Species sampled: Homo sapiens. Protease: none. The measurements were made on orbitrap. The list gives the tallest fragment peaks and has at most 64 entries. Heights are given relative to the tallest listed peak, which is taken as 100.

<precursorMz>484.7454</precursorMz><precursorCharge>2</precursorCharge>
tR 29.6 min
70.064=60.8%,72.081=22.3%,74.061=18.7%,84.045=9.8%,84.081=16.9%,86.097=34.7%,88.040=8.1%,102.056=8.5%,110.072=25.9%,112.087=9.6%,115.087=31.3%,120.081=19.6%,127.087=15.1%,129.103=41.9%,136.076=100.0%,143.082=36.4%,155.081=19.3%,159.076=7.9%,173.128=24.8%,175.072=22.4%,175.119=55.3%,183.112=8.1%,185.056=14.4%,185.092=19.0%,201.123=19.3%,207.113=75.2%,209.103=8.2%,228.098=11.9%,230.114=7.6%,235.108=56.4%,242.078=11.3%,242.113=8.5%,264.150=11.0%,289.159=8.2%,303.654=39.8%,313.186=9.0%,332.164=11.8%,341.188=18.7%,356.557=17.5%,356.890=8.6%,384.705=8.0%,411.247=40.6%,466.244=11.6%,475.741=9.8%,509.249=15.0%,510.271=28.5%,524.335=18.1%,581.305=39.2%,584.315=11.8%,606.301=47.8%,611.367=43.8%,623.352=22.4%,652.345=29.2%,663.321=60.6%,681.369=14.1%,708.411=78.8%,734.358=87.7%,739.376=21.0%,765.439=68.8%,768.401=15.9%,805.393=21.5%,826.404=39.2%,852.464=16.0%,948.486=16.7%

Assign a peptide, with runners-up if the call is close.
#1 AASSAAFSTR	near certain

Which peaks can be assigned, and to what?
| m/z | ion |
|---|---|
| 74.061 | immonium T |
| 112.087 | immonium R-NH3 |
| 115.087 | a2 |
| 120.081 | immonium F |
| 143.082 | b2 |
| 175.119 | y1 |
| 230.114 | b3 |
| 475.741 | p-H2O²⁺ |
| 510.271 | y4 |
| 581.305 | y5 |
| 652.345 | y6 |
| 739.376 | y7 |
| 826.404 | y8 |
Likely also present: EAGPSIVHR, 2+, precursor 483.26. Ions: y3 411.247, y4 524.335, y5 611.367, y7 765.439